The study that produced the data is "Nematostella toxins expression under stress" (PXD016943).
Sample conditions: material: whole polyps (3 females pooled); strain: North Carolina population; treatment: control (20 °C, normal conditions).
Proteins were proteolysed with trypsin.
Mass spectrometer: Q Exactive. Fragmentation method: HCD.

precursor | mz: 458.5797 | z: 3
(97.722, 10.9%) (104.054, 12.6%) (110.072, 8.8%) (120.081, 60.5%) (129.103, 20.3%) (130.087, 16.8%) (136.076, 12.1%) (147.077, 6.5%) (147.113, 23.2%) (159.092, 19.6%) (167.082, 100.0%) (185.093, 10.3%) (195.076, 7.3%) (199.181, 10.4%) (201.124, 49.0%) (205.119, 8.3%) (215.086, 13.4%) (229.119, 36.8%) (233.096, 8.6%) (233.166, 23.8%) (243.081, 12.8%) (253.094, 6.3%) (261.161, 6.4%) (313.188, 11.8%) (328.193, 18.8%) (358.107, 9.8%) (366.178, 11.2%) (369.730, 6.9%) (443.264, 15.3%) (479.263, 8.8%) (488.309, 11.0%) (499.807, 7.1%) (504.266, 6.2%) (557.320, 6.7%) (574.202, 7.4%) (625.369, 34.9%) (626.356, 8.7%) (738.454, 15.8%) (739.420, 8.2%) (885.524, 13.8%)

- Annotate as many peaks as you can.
  - y1, 147.113
- y4, 488.309
- y5, 625.369
- y5(2+), 313.188
- y6, 738.454
- y6(2+), 369.730
- y7, 885.524
- y7(2+), 443.264
- y8(2+), 499.807
- y9(2+), 557.320
- y1-H2O, 129.103
- y1-NH3, 130.087
- b2-H2O, 243.081
- b3-H2O, 358.107
- a2, 233.096
- DL-CO internal, 201.124
- DL internal, 229.119
- LF-CO internal, 233.166
- HD internal, 253.094
- LF internal, 261.161
- IHD internal, 366.178
- IHDL internal, 479.263
- imm. M, 104.054
- imm. H, 110.072
- imm. F, 120.081

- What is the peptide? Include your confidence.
  EMDLFIHDLLK
Confidence: 99%

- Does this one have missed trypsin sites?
  None were missed.

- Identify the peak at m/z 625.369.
  The ion y5 accounts for m/z 625.369: the last 5 residues (HDLLK), charge 1+.